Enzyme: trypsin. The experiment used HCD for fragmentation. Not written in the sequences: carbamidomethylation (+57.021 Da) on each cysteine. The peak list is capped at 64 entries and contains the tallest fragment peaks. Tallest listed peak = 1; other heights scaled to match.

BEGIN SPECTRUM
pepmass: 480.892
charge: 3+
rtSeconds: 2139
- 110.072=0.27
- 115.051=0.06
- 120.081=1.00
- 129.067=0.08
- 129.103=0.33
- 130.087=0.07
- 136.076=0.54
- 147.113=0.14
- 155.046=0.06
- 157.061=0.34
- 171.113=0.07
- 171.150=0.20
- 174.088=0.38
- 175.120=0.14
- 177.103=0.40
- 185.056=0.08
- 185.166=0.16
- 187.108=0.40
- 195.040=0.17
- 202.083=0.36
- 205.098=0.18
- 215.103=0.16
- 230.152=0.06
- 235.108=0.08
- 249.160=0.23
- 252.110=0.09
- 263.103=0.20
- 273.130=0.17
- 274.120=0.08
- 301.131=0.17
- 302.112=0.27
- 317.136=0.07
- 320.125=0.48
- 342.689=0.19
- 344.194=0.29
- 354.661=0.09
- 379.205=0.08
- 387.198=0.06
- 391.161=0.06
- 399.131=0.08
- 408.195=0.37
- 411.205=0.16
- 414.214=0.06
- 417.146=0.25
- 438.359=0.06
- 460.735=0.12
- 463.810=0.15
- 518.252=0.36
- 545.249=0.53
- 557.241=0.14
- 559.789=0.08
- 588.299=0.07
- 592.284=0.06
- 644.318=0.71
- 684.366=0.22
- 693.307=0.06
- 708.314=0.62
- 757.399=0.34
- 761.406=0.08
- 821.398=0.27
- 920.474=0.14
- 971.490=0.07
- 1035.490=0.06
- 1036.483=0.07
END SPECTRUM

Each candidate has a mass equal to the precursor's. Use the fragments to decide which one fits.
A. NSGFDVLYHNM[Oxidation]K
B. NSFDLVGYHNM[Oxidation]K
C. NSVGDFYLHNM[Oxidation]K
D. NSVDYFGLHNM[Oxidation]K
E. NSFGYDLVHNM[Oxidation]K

Best fit: A
b and y ions with a match: 13 for A, 7 for B, 7 for C, 5 for D and 10 for E.

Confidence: 0.99
Fragment matches:
120.081: imm(F)
644.318: y5-CH4SO
708.314: y5
136.076: imm(Y)
545.249: y4
320.125: int GFD
187.108: int DV-CO
177.103: int GF-CO
174.088: a2
408.195: y3
518.252: y8(2+)
202.083: b2
757.399: y6-CH4SO
129.103: y1-H2O
344.194: y3-CH4SO
821.398: y6
110.072: imm(H)
263.103: int FD
205.098: int GF
301.131: int YH
273.130: y4(2+)
215.103: int DV
411.205: y6(2+)
920.474: y7
147.113: y1
460.735: y7(2+)
252.110: int HN
354.661: y5(2+)
379.205: y6-CH4SO(2+)
185.056: b2-NH3
235.108: int FD-CO
130.087: y1-NH3
391.161: y3-NH3
1035.490: y8
414.214: int LYH
230.152: y2-CH4SO